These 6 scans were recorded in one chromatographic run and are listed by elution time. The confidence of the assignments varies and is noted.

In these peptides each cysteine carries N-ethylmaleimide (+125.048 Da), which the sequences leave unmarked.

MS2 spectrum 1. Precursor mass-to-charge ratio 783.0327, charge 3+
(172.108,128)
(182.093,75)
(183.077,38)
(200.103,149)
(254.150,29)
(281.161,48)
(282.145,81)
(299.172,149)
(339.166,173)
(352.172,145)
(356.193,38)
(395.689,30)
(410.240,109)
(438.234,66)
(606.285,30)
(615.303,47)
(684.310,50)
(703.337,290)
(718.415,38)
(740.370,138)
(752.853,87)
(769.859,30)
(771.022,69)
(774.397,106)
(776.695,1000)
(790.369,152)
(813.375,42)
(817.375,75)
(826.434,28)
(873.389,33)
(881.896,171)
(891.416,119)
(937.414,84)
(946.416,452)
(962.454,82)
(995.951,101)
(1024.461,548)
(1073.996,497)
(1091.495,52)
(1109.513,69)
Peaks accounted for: a2 = 172.108; b2-18 = 182.093; b2-17 = 183.077; b2 = 200.103; b3-18 = 281.161; b3-17 = 282.145; b3 = 299.172; b4-17 = 339.166; y6^2 = 352.172; b4 = 356.193; y7^2 = 395.689; b5-17 = 438.234; y5 = 606.285; b13-17^2 = 684.310; y6 = 703.337; y14^2 = 752.853; b15-18^2 = 769.859; p-18^3 = 776.695; y7 = 790.369; b16-18^2 = 813.375; y15^2 = 817.375; y16^2 = 881.896; y8 = 891.416; y17-18^2 = 937.414; y17^2 = 946.416; y9 = 962.454; y18^2 = 995.951; y19^2 = 1024.461; y20^2 = 1073.996; y10 = 1091.495; y21^2 = 1109.513
Suggested sequence: QAVGVEEEGREAEATSPSENTR as its M+1 isotope
Match probability: 99%

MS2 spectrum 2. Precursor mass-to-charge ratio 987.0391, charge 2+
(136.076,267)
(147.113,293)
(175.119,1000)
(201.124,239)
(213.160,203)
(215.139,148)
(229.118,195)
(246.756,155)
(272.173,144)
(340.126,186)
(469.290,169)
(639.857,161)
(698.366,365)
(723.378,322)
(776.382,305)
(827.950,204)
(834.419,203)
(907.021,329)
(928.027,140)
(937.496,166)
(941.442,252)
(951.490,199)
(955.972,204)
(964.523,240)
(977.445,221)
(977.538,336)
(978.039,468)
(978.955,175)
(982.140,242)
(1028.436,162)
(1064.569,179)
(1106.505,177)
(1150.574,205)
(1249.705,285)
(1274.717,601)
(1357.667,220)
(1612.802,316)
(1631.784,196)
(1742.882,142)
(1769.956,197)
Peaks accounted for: imm(Y) = 136.076; y1 = 175.119; int(VE-28) = 201.124; b2 = 213.160; int(LT) = 215.139; int(VE) = 229.118; b5 = 698.366; y6 = 723.378; y7-18 = 834.419; y8 = 951.490; p-18^2 = 977.538; p-18^2 13C = 978.039; y9 = 1064.569; b10 = 1249.705; y11 = 1274.717; y14-17 = 1742.882
Suggested sequence: VLTCRPILVEQSGYIR as its M+1 isotope
Match probability: 90%

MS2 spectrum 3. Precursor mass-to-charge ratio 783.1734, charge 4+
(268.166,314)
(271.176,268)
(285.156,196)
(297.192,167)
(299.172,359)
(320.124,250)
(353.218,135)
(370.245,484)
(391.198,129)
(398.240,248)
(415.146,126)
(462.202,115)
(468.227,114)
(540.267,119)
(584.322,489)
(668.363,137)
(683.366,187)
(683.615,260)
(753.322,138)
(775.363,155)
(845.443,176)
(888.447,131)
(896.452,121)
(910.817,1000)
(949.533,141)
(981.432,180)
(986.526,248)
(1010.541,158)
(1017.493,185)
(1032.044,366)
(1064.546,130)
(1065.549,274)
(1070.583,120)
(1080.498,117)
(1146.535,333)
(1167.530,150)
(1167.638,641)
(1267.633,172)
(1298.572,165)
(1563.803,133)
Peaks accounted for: int(GLP) = 268.166; b4 = 285.156; int(PAK) = 297.192; int(AGGL) = 299.172; int(PVGV) = 353.218; a5 = 370.245; b5 = 398.240; int(PVVED) = 540.267; y11^2 = 584.322; int(PVVEDK) = 668.363; y23^3 = 845.443; y25^3 = 910.817; y28^3 = 986.526; y19^2 = 1032.044; y10 = 1070.583; y11 = 1167.638
Suggested sequence: VAGGLPVVEDKPPEEFPAKPPVGVDQLTNK as its M+2 isotope
Match probability: 60%

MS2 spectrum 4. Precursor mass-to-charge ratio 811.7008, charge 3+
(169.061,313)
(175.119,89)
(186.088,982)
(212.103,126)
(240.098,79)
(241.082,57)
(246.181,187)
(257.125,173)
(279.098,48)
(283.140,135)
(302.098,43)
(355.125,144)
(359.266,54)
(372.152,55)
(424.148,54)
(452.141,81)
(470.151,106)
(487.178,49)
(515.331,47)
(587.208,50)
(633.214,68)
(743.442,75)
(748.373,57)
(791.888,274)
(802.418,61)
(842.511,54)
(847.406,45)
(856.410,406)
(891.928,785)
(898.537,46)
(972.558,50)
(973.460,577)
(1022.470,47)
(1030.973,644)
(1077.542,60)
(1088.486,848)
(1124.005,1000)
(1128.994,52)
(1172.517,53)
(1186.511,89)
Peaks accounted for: b2-17 = 169.061; b2 = 186.088; b3-17 = 240.098; y2 = 246.181; b3 = 257.125; int(DY) = 279.098; int(ADD) = 302.098; b4-17 = 355.125; y3 = 359.266; b4 = 372.152; b5-17 = 470.151; b5 = 487.178; b6-17 = 633.214; y11^2 = 748.373; y12^2 = 791.888; y6 = 802.418; y13-18^2 = 847.406; y13^2 = 856.410; y14^2 = 891.928; y15^2 = 973.460; y16^2 = 1030.973; y8 = 1077.542; y17^2 = 1088.486; y18^2 = 1124.005; y19-17^2 = 1172.517
Suggested sequence: ANADDYAESFRDFQCSQIVK as its M+1 isotope
Match probability: 99%

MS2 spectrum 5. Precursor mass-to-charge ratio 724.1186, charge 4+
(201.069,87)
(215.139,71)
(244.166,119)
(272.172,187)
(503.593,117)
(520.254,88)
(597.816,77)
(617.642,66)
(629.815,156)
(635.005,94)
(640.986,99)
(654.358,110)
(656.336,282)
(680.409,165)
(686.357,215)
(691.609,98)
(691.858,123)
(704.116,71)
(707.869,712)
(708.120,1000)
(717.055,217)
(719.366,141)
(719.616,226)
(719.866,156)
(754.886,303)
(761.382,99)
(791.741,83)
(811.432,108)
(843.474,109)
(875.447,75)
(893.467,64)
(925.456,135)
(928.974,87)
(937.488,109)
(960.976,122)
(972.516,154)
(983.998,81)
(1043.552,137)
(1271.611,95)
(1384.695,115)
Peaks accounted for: a2 = 215.139; y12^3 = 503.593; y4 = 520.254; y10-64^2 = 597.816; y10^2 = 629.815; y15^3 = 640.986; y11-64^2 = 654.358; b6 = 680.409; y11^2 = 686.357; y22^4 = 691.609; y22^4 13C = 691.858; p-64^4 = 707.869; p-64^4 13C = 708.120; p-18^4 = 719.366; p-17^4 = 719.616; p-17^4 13C = 719.866; y12^2 = 754.886; b12^2 = 761.382; b19^3 = 791.741; y13^2 = 811.432; b7 = 843.474; y14^2 = 925.456; y15-64^2 = 928.974; y15^2 = 960.976; b8 = 972.516; b9 = 1043.552; b10 = 1271.611; b11 = 1384.695
Suggested sequence: ELRPLAYEACLHLLRPQEDM[Oxidation]PTR as its M+1 isotope
Match probability: 90%

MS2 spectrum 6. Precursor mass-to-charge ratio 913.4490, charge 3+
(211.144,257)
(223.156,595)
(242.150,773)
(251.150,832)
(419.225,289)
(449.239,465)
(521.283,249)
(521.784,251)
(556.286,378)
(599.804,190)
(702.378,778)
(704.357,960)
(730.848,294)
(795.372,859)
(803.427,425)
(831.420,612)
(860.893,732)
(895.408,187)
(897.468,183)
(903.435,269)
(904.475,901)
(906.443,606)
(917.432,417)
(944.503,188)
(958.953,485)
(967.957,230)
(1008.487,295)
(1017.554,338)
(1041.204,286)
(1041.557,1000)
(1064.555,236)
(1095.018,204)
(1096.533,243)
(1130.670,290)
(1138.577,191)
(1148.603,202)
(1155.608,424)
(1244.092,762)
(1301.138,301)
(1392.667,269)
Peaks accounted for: a2 = 223.156; b2 = 251.150; y4 = 419.225; b9^2 = 449.239; b11^2 = 556.286; b12^2 = 599.804; y7 = 704.357; b14^2 = 730.848; b15^2 = 795.372; y8 = 803.427; b16^2 = 860.893; b9 = 897.468; y9 = 904.475; b17^2 = 917.432; b18-18^2 = 958.953; b18^2 = 967.957; b19-18^2 = 1008.487; y10 = 1017.554; y21^2 = 1095.018; y11 = 1148.603; y24^2 = 1244.092; y13 = 1392.667
Suggested sequence: HLANLGGPHVDSFDEMLTVGLDNSAK as its M+1 isotope
Match probability: 99%

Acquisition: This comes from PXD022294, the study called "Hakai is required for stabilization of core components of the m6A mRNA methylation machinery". Source organism: Drosophila melanogaster. Conditions of this sample: strain: S2R+; material: cells; genotype: control knockdown (lacZ dsRNA). Digestion of the proteins employed trypsin. The instrument in this experiment was Q Exactive Plus; ions were fragmented by HCD.